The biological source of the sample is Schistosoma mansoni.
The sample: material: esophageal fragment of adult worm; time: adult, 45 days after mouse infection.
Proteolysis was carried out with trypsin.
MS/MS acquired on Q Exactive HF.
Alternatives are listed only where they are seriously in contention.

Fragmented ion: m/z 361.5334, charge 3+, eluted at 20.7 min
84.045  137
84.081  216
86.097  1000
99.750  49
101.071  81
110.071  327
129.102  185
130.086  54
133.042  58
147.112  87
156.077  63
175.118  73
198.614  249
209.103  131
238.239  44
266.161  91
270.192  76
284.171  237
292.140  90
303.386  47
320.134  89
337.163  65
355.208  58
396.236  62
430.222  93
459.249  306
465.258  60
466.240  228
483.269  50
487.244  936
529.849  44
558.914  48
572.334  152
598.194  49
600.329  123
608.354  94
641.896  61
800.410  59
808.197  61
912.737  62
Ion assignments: y1 147.112 | y2 284.171 | y3 355.208 | y4 483.269 | b2 270.192 | b3 430.222 | b4 487.244 | b5 600.329 | y1-H2O 129.102 | y1-NH3 130.086 | y2-H2O 266.161 | y4-H2O 465.258 | y4-NH3 466.240 | a4 459.249 | a5 572.334 | int AH 209.103 | int QAH 337.163 | imm Q-NH3 84.045 | imm K-NH3 84.081 | imm L/I 86.097 | imm Q 101.071 | imm H 110.071 | imm C(cam) 133.042
Hits:
#1 RLC[+57.0215]GIQAHK, probability 0.99
Modifications: carbamidomethylation on C3
Elemental formula: C45H79N17O12S
Monoisotopic mass: 1081.5815 Da
Cleavages seen: 7 of 8
Protein match: T-complex protein 1 subunit epsilon (G4VF75)
Residues: 32-40
Species: Schistosoma mansoni
Measured neutral mass: 1081.578 Da